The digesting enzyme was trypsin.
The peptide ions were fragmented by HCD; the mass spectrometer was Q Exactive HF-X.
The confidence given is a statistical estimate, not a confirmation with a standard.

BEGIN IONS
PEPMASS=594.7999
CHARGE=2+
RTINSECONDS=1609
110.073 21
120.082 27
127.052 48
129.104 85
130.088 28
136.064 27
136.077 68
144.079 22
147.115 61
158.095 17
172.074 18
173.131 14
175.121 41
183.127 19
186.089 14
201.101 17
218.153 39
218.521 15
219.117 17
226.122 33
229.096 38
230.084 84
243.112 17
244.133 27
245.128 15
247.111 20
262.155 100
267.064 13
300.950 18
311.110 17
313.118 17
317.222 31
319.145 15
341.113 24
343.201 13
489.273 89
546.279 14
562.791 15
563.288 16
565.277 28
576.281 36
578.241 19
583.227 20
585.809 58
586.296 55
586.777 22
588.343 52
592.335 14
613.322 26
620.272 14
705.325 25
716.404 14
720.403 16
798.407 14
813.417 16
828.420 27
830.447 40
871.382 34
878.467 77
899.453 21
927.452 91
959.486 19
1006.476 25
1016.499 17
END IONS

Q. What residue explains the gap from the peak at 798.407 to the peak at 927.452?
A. gap=129.045; residue=glutamate (E); residue mass=129.043

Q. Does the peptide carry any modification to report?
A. Yes. Present: an acetaldehyde adduct on the N-terminus.

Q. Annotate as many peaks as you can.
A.
y1	175.12
y2	262.16
y5	576.28
y6	705.33
y9	1006.48
b1	183.13
b5	613.32
b7	798.41
b8	927.45
y1-NH3	158.10
y2-NH3	245.13
a8	899.45

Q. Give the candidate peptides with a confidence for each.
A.
* [Delta:H(2)C(2)]-RGMIEGQESR, 0.85
* another sequence or form, 0.15